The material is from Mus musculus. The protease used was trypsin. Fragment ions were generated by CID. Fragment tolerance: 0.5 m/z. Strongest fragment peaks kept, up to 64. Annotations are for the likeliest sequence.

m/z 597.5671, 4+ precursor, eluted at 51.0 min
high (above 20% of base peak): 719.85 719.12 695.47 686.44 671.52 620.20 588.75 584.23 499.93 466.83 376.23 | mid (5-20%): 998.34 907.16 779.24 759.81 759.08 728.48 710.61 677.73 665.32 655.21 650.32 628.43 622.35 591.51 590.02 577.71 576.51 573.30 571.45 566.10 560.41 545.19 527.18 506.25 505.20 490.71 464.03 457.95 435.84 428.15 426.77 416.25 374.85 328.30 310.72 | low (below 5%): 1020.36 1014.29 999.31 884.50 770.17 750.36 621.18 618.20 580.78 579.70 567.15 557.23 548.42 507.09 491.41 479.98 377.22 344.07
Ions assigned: 376.23 is y(1); 377.22 is y(1)+i; 428.15 is b(2); 435.84 is b(6)^2; 466.83 is y(7)^2; 499.93 is b(7)^2; 505.20 is y(2); 506.25 is y(2)+i; 527.18 is b(3); 591.51 is b(9)^2; 620.20 is y(3); 621.18 is y(3)+i; 655.21 is b(4); 677.73 is b(11)^2; 686.44 is y(12)-18^2; 695.47 is y(12)^2; 728.48 is b(12)^2; 884.50 is b(16)^2; 998.34 is b(7); 999.31 is b(7)+i
Candidate peptides:
1. [TMT6plex]-TPVQSQQPSATTPSGADEK[TMT6plex] - 99%
Calculated mass: 2386.2382 Da
Backbone bonds with an ion: 11 of 18
Protein's organism: Mus musculus
Measured neutral mass: 2386.239 Da
Order not fixed by the main ion series: T1-P2, S5-Q6, P8-S9, A10-T11, P13-A16